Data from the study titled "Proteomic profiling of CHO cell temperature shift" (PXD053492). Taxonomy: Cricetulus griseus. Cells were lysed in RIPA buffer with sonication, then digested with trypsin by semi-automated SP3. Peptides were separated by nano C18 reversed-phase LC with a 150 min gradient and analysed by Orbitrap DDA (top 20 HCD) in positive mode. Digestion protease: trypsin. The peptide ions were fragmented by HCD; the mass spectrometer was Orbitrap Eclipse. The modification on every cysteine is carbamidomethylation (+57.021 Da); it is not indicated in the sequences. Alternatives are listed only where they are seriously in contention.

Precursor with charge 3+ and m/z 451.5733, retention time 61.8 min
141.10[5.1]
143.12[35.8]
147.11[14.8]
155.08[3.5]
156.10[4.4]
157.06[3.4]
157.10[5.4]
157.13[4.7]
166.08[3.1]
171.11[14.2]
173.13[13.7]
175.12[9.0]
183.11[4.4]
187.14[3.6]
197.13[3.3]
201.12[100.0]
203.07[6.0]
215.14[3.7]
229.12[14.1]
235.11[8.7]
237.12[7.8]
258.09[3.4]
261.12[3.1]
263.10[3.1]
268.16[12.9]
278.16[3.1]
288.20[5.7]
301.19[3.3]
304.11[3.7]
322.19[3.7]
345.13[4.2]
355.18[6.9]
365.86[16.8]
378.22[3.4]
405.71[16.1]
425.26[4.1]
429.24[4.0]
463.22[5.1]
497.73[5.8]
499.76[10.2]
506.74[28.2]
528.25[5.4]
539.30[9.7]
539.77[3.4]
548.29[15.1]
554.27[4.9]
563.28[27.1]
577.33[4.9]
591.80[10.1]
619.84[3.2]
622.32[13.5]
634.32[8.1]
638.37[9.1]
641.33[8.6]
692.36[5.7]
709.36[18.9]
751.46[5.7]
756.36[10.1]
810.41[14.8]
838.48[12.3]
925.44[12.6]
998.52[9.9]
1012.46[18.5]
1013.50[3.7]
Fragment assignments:
- 143.12: a2
- 171.11: b2
- 175.12: y1
- 288.20: y2
- 345.13: int(SPC)
- 365.86: y9 3+
- 425.26: y3
- 499.76: y8 2+
- 539.30: y4
- 539.77: y9-NH3 2+
- 548.29: y9 2+
- 591.80: y10 2+
- 638.37: y5
- 751.46: y6
- 838.48: y7
- 998.52: y8
Proposed peptide: AVSPCSLVNHLR (0.99)
PTMs: only the fixed ones; Monoisotopic mass: 1351.7031 Da; Precursor error: -3.7 ppm; Share of listed intensity explained: 27%; Precursor neutral mass: 1351.698 Da; Termini: one end was not made by the enzyme; Residues the ladder does not order: A1-V2